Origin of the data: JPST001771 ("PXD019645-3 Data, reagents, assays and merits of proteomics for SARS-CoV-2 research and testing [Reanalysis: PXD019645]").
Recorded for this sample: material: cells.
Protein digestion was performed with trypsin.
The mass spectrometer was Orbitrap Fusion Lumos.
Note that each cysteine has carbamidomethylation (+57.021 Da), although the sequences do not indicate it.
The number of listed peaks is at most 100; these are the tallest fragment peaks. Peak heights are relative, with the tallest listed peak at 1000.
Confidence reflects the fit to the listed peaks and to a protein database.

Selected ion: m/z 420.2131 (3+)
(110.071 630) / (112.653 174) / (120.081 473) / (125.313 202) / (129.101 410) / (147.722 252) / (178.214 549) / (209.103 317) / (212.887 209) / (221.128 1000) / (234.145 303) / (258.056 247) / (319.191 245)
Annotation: y3^2+ (221.13) | y1-H2O (129.10) | imm F (120.08)
Hits:
1) KREQEM(+15.99)FFK, probability 0.60
2) another sequence or form, probability 0.40